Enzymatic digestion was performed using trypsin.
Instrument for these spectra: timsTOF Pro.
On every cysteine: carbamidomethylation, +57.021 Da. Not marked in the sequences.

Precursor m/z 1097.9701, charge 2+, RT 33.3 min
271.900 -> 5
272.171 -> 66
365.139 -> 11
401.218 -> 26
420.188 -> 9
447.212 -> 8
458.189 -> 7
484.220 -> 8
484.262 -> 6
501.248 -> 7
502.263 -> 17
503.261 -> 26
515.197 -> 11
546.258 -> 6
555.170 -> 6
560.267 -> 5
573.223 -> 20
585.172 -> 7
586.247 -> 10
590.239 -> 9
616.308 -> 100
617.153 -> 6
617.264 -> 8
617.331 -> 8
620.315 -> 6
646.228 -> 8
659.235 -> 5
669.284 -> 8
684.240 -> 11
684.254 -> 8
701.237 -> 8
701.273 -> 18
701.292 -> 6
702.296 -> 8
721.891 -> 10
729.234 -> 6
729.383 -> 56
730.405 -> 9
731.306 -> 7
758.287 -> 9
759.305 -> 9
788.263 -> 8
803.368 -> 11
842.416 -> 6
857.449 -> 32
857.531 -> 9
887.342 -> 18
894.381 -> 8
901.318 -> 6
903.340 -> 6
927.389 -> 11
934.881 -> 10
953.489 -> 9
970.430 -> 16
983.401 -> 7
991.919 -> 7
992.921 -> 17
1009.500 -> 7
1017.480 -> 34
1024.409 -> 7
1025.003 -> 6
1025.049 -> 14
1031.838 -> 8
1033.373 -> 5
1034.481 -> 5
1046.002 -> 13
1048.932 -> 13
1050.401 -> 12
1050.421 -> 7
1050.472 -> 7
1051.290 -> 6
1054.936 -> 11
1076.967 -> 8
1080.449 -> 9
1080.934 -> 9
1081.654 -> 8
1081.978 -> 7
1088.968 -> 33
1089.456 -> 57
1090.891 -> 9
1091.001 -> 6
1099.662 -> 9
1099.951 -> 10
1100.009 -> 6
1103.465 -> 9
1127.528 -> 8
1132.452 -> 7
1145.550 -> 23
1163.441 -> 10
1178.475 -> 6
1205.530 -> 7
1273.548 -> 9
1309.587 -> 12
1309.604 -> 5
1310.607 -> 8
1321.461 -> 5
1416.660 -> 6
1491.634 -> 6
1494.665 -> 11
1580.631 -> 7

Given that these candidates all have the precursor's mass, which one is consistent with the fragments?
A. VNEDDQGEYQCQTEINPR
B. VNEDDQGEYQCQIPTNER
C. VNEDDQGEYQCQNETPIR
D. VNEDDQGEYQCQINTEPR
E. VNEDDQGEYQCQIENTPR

D, sequence VNEDDQGEYQCQINTEPR.

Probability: 0.99
Fragment annotation:
* 616.308 = y5
* 272.171 = y2
* 1089.456 = prec-17^2
* 729.383 = y6
* 1017.480 = y8
* 1088.968 = prec-18^2
* 857.449 = y7
* 401.218 = y3
* 1145.550 = y9
* 573.223 = b5
* 701.273 = b6
* 887.342 = b8
* 502.263 = y4
* 1050.401 = b9
* 1494.665 = y12
* 758.287 = b7
* 684.254 = b6-17
* 1127.528 = y9-18
* 458.189 = b4
* 1178.475 = b10
* 1033.373 = b9-17
* 1321.461 = b11-17